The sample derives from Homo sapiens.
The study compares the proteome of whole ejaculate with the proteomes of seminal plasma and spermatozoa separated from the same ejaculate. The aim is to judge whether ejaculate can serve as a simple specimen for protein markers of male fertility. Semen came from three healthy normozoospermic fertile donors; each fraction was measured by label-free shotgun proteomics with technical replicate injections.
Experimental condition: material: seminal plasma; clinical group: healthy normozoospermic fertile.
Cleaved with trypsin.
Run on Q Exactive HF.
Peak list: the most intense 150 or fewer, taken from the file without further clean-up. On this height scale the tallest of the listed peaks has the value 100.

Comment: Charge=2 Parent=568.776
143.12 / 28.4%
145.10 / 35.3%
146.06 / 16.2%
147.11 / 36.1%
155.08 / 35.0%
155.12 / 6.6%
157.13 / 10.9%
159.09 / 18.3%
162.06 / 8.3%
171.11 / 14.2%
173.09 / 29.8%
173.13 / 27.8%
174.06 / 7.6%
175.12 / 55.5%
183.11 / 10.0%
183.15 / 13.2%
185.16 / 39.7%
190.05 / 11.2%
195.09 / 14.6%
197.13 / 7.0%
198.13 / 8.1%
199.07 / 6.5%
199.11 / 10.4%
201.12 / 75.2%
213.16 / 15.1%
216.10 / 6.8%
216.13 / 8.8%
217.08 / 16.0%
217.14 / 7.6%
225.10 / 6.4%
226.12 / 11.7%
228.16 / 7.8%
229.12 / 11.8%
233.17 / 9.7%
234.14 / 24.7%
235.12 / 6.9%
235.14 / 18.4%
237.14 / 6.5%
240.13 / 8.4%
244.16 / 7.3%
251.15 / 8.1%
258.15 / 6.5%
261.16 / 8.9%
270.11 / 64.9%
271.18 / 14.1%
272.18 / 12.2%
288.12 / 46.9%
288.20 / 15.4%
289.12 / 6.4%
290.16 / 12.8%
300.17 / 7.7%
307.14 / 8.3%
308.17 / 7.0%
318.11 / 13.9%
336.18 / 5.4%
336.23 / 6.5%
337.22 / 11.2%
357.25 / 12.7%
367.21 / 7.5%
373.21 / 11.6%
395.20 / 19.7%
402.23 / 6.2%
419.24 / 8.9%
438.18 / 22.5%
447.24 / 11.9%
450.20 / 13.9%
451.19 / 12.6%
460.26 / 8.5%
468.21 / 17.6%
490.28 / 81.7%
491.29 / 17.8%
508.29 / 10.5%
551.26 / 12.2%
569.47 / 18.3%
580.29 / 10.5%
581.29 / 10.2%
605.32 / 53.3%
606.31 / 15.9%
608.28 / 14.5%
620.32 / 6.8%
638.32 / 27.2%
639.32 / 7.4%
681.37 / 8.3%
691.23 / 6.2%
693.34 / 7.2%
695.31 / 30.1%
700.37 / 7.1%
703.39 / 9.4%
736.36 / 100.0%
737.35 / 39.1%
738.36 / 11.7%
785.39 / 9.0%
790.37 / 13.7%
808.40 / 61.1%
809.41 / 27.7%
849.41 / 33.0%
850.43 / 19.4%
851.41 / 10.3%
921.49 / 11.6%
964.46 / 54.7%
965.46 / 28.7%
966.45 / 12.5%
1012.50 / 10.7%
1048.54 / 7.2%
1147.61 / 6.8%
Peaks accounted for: y6 at 736.36 | y4 at 490.28 | b3-H2O at 270.11 | y1 at 175.12 | y8 at 964.46 | y5 at 605.32 | b3 at 288.12 | a2 at 145.10 | b2-H2O at 155.08 | b2 at 173.09 | y8 iso1 at 965.46 | y4 iso1 at 491.29 | y2 at 288.20 | y2-NH3 at 271.18 | int. MDA at 318.11 | y8 iso2 at 966.45 | y3 at 419.24
Sequences that fit:
1. ATDIMDAMLR: 0.99
Modified residues: none
Calculated mass: 1135.5366 Da
Explained intensity: 35%
Protein match: A-kinase anchor protein 3 (AKAP3, O75969)
Protein positions: 370-379
Neutral mass: 1135.537 Da
Order taken from the database: A1-T2